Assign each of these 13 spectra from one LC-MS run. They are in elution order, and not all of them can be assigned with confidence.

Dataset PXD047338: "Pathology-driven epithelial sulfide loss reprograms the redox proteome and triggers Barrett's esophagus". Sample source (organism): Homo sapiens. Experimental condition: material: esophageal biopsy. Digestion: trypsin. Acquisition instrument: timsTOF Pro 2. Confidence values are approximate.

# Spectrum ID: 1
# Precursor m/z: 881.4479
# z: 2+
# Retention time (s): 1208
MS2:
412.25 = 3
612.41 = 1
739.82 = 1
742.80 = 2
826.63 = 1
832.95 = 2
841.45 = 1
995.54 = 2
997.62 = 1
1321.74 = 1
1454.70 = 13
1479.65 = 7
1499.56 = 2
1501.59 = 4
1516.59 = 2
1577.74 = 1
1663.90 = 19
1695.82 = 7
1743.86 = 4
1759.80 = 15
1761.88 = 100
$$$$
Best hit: ALASEKS[Phospho]PTADAKPAPK
Estimated probability: 0.45
Alternative assignments: ALAS[Phospho]EKSPTADAKPAPK (prob. 0.10)
The fragments leave the site open.
Matched peaks (first sequence): y4 (412.25); y10 (995.54); y15 (1577.74); parent (1761.88)

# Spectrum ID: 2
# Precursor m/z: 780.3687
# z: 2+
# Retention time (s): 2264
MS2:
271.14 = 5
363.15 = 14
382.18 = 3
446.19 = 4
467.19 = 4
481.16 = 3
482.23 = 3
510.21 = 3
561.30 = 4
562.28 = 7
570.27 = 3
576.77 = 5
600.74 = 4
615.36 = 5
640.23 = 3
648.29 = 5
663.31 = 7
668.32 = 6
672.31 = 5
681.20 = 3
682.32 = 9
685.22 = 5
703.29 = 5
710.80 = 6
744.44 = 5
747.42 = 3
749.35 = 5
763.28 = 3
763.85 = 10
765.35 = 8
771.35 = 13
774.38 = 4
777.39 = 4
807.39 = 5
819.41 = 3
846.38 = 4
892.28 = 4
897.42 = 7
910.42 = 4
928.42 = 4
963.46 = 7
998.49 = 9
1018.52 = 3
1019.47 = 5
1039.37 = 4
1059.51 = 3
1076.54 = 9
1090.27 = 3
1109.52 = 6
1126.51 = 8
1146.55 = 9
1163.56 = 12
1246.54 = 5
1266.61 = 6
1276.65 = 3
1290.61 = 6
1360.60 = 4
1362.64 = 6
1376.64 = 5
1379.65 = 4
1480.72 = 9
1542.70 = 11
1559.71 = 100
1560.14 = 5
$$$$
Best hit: AQAYQTGKDISTNY
Estimated probability: 0.80
Matched peaks: y8 (897.42); y9 +T (998.49); y10 +Q (1126.51); b3 +AQA (271.14); b6 +YQT (663.31); b9 +GKD (963.46); b9(2+) (482.23); b10 +I (1076.54); b11 +S (1163.56); y10-17 (1109.52); y12-17(2+) (672.31); b7-17 (703.29); b10-17 (1059.51); b11-17 (1146.55); parent-18(2+) (771.35)

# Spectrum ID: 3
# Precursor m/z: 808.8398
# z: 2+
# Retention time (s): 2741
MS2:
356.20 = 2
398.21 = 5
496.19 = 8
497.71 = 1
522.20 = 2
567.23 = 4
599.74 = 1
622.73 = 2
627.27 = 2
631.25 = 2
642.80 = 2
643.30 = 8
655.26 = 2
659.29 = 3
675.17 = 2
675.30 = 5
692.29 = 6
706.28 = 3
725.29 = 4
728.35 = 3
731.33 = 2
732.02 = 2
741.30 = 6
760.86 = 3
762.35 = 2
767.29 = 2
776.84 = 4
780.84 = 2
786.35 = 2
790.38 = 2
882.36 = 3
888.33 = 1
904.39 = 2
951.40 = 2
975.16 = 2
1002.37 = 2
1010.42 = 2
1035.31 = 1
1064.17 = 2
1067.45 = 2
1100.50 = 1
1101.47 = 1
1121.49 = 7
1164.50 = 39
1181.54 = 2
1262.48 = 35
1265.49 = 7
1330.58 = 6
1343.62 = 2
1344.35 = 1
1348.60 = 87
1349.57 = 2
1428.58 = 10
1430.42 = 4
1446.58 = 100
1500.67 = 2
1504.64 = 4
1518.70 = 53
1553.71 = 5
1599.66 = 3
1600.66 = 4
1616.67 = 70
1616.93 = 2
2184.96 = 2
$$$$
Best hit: GLPSPYNM[Oxidation]SSAPGS[Phospho]R
Estimated probability: 0.95
Theoretical neutral mass: 1615.6702 Da | Protein's organism: Homo sapiens
Matched peaks: y4 (496.19); y5 +A (567.23); y7 +SS (741.30); y8 +M[Oxidation] (888.33); y9 +N (1002.37); y11 +PY (1262.48); y13 +PS (1446.58); b11 (1121.49); y4-98 (398.21); y7-98 (643.30); y9-98 (904.39); y10-98 (1067.45); y11-98 (1164.50); y13-98 (1348.60); y13-18 (1428.58); parent-64(2+) (776.84); PYNM[Oxidation] internal (522.20)

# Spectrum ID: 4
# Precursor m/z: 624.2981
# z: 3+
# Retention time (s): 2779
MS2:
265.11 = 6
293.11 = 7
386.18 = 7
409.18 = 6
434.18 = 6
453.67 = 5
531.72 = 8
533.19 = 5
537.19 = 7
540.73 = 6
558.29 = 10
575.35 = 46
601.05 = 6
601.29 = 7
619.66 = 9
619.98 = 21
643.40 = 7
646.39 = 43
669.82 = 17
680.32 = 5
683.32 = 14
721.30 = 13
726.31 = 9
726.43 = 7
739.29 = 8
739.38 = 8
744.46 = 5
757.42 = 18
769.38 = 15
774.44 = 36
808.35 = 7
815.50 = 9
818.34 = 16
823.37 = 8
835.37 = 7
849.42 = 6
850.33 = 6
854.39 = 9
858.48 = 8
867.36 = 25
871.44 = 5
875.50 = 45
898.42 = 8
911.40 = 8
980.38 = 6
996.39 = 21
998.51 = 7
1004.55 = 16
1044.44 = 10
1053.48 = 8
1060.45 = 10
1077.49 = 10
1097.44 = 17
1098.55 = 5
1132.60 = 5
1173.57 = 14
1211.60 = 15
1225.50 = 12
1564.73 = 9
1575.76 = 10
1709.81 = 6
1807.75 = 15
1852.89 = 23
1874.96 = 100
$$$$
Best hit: KSTGS[Phospho]PTQETQAPFIAK
Estimated probability: 0.70
Alternative assignments: KS[Phospho]TGSPTQETQAPFIAK (prob. 0.10); KST[Phospho]GSPTQETQAPFIAK (prob. 0.05)
The fragments leave the site open.
Protein's organism: Homo sapiens
Matched peaks (first sequence): y5 (575.35); y6 +A (646.39); y7 +Q (774.44); y8 +T (875.50); y9 +E (1004.55); y10 +Q (1132.60); b7 (739.29); b8 +Q (867.36); b8(2+) (434.18); b9 +E (996.39); b10 +T (1097.44); b11 +Q (1225.50); y7-17 (757.42); y8-17 (858.48); y10-17(2+) (558.29); b7-18 (721.30); b8-98 (769.38); b8-17 (850.33); b9-98 (898.42); b16-17(2+) (854.39)

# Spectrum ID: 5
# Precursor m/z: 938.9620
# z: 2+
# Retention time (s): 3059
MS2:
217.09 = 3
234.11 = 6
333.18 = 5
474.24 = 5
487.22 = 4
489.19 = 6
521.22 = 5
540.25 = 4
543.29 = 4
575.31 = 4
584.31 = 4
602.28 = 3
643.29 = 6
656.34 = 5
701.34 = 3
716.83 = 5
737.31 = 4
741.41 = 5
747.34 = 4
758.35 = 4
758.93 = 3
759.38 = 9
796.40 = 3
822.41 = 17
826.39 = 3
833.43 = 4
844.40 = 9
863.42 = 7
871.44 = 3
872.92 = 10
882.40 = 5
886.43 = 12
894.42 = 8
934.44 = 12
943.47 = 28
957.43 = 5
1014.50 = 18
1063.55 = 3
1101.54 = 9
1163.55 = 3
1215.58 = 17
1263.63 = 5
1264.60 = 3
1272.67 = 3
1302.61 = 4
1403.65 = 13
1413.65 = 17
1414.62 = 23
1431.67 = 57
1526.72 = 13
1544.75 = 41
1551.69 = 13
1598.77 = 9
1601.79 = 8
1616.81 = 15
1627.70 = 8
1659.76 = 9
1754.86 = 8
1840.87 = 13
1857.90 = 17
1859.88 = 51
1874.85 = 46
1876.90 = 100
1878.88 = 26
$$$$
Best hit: TEELNKEVASNSELVQS
Estimated probability: 0.99
Theoretical neutral mass: 1875.9062 Da | Protein's organism: Homo sapiens | Specificity: one end was not made by the enzyme
Matched peaks: y2 +QS (234.11); y3 +V (333.18); y5 +EL (575.31); y8 +SNS (863.42); y9 +A (934.44); b7 (844.40); b8 +V (943.47); b9 +A (1014.50); b10 +S (1101.54); b11 +N (1215.58); b12 +S (1302.61); b13 +E (1431.67); b14 +L (1544.75); b15(2+) +V (822.41); b16(2+) +Q (886.43); y12-18 (1272.67); b7-18 (826.39); b12-17(2+) (643.29); b13-18 (1413.65); b13-17 (1414.62); b14-18 (1526.72); b16-17 (1754.86); parent (1876.90)

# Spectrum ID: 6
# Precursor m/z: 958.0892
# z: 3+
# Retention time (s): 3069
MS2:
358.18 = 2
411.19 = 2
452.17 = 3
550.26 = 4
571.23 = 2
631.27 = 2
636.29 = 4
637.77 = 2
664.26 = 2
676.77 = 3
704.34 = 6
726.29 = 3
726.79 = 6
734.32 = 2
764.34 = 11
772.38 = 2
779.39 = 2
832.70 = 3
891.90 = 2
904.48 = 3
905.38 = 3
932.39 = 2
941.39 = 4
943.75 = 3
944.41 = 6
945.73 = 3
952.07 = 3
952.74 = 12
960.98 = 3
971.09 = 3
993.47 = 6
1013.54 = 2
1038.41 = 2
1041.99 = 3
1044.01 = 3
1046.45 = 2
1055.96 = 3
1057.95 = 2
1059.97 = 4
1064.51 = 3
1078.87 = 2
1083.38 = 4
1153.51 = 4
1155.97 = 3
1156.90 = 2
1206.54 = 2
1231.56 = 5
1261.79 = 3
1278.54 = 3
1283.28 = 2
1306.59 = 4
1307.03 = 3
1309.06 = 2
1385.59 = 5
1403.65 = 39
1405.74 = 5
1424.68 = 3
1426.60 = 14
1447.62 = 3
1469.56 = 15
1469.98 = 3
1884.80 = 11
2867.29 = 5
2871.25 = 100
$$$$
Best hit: WM[Oxidation]QVSNPEAGETVPGGQAQTGASTESGR + an aluminium ion in place of three protons (+23.958 Da) (site open)
Estimated probability: 0.25
Alternative assignments: W[Oxidation]MQVSNPEAGETVPGGQAQTGASTESGR with an aluminium ion in place of three protons (+23.958 Da) (unlocalised) (prob. 0.10)
The fragments leave the site open.
Matched peaks (first sequence): y6 (636.29); y8 +GA (764.34); y10 +QT (993.47); y11 +A (1064.51); y14 +GGQ (1306.59); y15 +P (1403.65); y20 (1884.80); y22(2+) +PE (1055.96); y13-18 (1231.56); parent-18(3+) (952.07)

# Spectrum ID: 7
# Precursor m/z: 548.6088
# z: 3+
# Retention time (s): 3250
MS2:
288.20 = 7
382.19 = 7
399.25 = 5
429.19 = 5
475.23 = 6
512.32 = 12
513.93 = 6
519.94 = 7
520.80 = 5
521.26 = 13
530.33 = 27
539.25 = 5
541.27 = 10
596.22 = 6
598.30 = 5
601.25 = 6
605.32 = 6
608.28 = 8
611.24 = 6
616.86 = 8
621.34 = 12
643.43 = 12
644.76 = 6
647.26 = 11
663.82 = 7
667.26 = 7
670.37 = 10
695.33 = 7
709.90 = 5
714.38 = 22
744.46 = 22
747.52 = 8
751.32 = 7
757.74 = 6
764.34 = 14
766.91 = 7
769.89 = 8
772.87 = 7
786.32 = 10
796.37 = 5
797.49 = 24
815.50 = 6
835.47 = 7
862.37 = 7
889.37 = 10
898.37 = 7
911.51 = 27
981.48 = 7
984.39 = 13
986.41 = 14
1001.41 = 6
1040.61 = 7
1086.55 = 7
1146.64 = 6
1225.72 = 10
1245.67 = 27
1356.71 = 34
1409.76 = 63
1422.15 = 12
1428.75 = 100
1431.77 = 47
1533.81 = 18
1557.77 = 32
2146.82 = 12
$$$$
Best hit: no confident match

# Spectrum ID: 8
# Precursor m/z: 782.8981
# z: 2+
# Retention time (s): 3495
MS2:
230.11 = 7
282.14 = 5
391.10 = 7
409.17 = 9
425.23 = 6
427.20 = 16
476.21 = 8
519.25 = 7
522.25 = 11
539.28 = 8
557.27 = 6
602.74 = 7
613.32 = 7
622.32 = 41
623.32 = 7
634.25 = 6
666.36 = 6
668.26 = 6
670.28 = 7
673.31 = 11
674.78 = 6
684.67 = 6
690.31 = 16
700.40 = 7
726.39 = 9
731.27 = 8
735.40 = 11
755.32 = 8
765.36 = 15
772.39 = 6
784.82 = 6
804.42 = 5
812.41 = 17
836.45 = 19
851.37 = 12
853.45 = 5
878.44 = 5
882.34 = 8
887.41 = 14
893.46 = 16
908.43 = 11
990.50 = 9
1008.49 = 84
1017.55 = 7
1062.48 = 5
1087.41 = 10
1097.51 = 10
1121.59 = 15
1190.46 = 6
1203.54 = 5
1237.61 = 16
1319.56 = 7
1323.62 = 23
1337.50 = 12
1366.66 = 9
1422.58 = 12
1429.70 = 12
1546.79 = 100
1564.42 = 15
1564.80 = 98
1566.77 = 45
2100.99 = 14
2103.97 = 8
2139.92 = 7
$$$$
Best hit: QIDSIN[Deamidated]GTLPSYQK
Estimated probability: 0.99
Theoretical neutral mass: 1563.7781 Da | Protein's organism: Homo sapiens
Matched peaks: y5 (622.32); y6 +L (735.40); y7 +T (836.45); y8 +G (893.46); y9 +N[Deamidated] (1008.49); y10 +I (1121.59); y12 +DS (1323.62); y9-18 (990.50); b5-18 (539.28); PSYQ internal (476.21)

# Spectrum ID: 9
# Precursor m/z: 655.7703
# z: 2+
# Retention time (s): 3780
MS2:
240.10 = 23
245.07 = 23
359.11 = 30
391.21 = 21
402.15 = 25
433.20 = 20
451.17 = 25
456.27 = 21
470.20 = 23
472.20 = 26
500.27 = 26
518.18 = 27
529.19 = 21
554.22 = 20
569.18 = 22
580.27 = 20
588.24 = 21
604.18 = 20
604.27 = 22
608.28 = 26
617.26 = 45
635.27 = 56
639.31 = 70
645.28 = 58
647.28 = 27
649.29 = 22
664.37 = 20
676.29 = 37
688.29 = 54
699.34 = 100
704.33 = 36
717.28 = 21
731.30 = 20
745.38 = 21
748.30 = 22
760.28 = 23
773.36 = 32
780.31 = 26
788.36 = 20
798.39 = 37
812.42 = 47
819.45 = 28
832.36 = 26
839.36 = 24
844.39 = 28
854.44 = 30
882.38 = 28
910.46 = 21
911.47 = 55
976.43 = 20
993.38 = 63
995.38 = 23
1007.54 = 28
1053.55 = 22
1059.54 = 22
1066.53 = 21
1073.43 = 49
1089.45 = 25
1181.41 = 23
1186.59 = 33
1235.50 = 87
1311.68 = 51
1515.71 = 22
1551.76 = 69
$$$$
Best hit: SEDFGVNEDLAD
Estimated probability: 0.75
Matched peaks: y6 (676.29); y8 +GV (832.36); b6 (635.27); b9 +NED (993.38); b5-18 (518.18); b6-18 (617.26); b7-18 (731.30); b10-17 (1089.45)

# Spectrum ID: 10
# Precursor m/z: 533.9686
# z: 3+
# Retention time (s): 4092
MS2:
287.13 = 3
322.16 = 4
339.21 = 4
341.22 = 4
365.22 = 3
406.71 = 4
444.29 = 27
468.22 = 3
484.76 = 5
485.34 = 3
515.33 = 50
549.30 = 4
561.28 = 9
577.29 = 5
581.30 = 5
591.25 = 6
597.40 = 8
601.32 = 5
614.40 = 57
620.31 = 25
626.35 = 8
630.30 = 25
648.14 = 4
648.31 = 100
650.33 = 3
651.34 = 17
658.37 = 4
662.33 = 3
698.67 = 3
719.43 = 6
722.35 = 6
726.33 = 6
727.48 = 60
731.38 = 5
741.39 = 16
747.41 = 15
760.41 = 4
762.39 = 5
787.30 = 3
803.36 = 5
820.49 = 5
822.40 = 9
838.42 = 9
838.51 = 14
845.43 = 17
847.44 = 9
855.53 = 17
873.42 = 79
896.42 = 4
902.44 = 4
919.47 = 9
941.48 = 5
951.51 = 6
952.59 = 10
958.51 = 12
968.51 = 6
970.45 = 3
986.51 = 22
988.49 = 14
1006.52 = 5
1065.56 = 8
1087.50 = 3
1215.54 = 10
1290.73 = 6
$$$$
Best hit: RALM[Dioxidation]GSPQLVAAVVR
Estimated probability: 0.85
Theoretical neutral mass: 1598.8926 Da | Protein's organism: Homo sapiens
Matched peaks: y4 (444.29); y5 +A (515.33); y6 +V (614.40); y7 +L (727.48); y8 +Q (855.53); y9 +P (952.59); b5 (561.28); b6 +S (648.31); b8 +PQ (873.42); b9 +L (986.51); y8-17 (838.51); b6-18 (630.30); b9-18 (968.51); b9-18(2+) (484.76); a6 (620.31); a8 (845.43); a9 (958.51)

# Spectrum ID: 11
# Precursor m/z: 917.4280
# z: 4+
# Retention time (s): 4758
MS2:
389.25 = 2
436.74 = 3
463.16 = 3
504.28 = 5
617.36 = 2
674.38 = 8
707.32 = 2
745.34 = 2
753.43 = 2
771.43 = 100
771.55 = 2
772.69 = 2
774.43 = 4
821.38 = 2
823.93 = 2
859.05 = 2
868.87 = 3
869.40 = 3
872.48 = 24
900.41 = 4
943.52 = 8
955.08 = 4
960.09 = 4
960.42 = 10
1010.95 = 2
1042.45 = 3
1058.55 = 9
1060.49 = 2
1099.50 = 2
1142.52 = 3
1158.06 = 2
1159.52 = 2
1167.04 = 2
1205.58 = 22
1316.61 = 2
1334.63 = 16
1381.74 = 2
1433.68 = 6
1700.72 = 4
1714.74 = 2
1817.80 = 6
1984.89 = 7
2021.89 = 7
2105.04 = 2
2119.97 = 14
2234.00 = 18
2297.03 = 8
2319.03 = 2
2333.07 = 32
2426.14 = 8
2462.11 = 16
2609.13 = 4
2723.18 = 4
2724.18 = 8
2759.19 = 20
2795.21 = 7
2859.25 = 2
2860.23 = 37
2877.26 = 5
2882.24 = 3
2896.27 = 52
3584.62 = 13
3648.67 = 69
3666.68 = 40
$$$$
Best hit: KNHEEEMKEFSNQVVGQVNVEMDATPGIDLTR plus a sodium ion in place of a proton (+21.982 Da), site not determined
Estimated probability: 0.40
Matched peaks: y3 +LTR (389.25); y4 +D (504.28); y5 +I (617.36); y6 +G (674.38); y7 +P (771.43); y8 +T (872.48); y8(2+) (436.74); y9 +A (943.52); y10 +D (1058.55); b22 (2609.13); b23 +D (2724.18); b24 +A (2795.21); b25 +T (2896.27); y7-18 (753.43)

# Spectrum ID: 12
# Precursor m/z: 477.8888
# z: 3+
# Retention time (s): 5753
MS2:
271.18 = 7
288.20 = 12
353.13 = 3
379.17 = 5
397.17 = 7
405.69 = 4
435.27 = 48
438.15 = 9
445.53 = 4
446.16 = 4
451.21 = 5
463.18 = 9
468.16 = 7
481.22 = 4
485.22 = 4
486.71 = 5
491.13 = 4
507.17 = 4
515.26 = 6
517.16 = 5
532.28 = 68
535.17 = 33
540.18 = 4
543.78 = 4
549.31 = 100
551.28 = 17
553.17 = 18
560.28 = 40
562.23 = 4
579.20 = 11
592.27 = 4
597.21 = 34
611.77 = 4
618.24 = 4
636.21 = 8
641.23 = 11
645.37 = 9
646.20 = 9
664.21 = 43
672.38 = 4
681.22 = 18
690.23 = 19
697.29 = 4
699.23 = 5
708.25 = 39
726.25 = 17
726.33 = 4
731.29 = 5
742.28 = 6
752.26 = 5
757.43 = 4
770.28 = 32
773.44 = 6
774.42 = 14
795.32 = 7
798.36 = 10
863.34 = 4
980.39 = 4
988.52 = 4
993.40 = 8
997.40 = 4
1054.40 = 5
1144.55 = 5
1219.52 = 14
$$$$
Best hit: ADTLTDEINFLR, carrying an aluminium ion in place of three protons (+23.958 Da) at an undetermined site
Estimated probability: 0.40
Matched peaks: y2 +LR (288.20); y3 +F (435.27); y4 +N (549.31); b6 (641.23); b7 +E (770.28); b9 +IN (997.40); y2-17 (271.18); y4-17 (532.28); y5-17 (645.37); y6-18 (773.44); y6-17 (774.42); b7-18 (752.26); b9-17 (980.39)

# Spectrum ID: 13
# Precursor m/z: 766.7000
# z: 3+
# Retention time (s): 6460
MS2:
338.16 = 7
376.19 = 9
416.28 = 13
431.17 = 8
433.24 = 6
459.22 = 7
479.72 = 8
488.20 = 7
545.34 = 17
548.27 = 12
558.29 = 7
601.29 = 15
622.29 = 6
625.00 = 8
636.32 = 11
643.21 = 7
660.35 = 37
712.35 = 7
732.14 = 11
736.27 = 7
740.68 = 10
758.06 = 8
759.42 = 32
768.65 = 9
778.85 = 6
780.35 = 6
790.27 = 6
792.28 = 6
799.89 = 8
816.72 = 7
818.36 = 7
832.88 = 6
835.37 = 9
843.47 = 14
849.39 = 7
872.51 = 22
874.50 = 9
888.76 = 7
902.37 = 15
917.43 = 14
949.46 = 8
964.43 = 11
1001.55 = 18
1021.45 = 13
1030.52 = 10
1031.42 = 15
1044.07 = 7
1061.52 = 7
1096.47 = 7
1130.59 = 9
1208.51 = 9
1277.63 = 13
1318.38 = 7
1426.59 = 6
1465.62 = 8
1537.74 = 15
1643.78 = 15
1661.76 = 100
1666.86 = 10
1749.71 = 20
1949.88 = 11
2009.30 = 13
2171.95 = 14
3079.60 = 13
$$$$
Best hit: ATFLDAW[Oxidation]EAM[Oxidation]EELVDEGLVK
Estimated probability: 0.70
Matched peaks: y4 (416.28); y5 +E (545.34); y6 +D (660.35); y7 +V (759.42); y8 +L (872.51); y9 +E (1001.55); y10 +E (1130.59); y11 +M[Oxidation] (1277.63); b4 (433.24); b5 +D (548.27); b9 (1021.45); b12 +M[Oxidation]EE (1426.59); y14-18 (1661.76); b6-18 (601.29)